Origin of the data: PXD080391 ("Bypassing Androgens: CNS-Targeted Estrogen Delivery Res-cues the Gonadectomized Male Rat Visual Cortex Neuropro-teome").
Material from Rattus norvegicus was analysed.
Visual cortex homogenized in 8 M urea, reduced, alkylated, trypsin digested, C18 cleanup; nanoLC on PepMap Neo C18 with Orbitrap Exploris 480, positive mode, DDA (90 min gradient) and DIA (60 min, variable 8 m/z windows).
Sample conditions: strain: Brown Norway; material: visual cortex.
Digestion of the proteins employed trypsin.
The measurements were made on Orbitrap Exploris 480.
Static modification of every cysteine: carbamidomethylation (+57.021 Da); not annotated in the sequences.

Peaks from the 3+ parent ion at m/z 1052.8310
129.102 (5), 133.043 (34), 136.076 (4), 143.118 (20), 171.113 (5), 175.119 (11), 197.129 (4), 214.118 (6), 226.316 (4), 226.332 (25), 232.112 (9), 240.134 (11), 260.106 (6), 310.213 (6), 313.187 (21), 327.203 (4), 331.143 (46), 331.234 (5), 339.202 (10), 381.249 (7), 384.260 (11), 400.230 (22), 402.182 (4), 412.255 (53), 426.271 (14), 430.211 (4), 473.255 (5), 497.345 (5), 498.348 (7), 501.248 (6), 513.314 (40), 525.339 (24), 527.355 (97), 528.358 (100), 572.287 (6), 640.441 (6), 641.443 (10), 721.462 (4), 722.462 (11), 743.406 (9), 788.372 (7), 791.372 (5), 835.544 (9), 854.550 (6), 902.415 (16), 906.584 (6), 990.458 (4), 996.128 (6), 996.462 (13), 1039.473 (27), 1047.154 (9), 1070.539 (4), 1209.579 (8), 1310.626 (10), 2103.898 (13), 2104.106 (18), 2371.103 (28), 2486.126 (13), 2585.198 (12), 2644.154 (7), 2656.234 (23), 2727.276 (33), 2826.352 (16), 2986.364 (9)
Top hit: GICVAAVDQRPINYCETGLHNCDIPQR
Confidence: near certain, 99%
Chemical formula: C131H210N42O43S3; Monoisotopic mass: 3155.4699 Da; Precursor mass error: +0.4 ppm; Explained intensity: 47%; Bond coverage: 16 of 26; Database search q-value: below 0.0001; Species: Rattus norvegicus; Precursor neutral mass: 3155.471 Da; Order not shown by the fragments: G1-I2, Q9-R10, P11-E16, G18-L19, C22-D23, P25-Q26
Marked peaks: 133.043 [imm. C(cam)], 136.076 [imm. Y], 143.118 [a2], 171.113 [b2], 175.119 [y1], 331.143 [b3], 339.202 [internal IPQ], 400.230 [y3], 402.182 [internal CVAA], 430.211 [b4], 473.255 [a5], 501.248 [b5], 513.314 [y4], 572.287 [b6], 788.372 [y6], 902.415 [y7], 996.128 [y25³⁺], 996.462 [y25³⁺ 13C], 1039.473 [y8], 1047.154 [p-NH3³⁺], 1070.539 [b10], 1209.579 [y10], 1310.626 [y11], 2371.103 [y19], 2486.126 [y20], 2585.198 [y21], 2644.154 [b23], 2656.234 [y22], 2727.276 [y23], 2826.352 [y24], 2986.364 [y25]